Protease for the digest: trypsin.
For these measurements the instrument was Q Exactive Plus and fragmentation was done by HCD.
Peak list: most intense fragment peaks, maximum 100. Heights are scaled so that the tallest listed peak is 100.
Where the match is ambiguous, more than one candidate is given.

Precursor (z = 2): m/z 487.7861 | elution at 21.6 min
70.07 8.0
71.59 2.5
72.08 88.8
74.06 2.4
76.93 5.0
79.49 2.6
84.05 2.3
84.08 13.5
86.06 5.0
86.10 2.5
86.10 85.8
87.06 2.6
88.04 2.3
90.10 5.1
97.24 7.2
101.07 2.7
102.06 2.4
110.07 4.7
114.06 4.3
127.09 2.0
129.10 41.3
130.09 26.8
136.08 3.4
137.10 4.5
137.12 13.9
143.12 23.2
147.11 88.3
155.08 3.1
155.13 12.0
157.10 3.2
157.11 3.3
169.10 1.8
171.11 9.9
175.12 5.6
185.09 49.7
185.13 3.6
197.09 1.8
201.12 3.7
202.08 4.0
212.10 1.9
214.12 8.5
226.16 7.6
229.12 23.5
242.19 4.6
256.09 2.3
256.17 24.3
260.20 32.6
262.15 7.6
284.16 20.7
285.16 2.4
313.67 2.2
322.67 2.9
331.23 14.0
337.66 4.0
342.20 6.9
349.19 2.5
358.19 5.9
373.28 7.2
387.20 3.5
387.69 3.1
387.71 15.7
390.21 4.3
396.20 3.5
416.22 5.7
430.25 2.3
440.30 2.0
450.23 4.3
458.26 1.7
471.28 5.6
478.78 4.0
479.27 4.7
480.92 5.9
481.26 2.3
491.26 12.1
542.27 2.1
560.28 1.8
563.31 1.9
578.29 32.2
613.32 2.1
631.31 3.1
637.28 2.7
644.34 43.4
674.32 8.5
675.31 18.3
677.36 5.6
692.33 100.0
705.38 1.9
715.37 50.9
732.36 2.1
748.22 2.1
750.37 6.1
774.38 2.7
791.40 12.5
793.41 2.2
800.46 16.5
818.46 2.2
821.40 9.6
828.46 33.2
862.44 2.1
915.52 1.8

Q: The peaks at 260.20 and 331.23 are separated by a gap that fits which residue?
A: A residue mass of 71.04, that of alanine (A), matches the observed gap of 71.03.

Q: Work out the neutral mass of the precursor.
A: Using (m/z − 1.00728) × 2, the mass is 973.558 Da.

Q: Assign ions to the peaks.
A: {"147.11": "y1 +K", "260.20": "y2 +I", "331.23": "y3 +A", "705.38": "y7", "818.46": "y8 +I", "644.34": "b6", "322.67": "b6^2+", "715.37": "b7 +A", "358.19": "b7^2+", "828.46": "b8 +I", "129.10": "y1-18", "130.09": "y1-17", "242.19": "y2-18", "313.67": "b6-18^2+", "349.19": "b7-18^2+", "800.46": "a8", "478.78": "precursor-18^2+", "479.27": "precursor-17^2+", "74.06": "Imm-T", "84.08": "Imm-K-17", "86.10": "Imm-L/I", "88.04": "Imm-D"}

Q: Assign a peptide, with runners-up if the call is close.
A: RITGTDAIK, probability 0.95

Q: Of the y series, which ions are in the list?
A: y1, y2, y3, y7 and y8.

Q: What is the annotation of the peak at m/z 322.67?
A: m/z: 322.67 | Ion: b6^2+ | Description: the first 6 residues (RITGTD), charge 2+

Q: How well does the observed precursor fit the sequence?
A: Expected m/z 487.7851; deviation +2.1 ppm.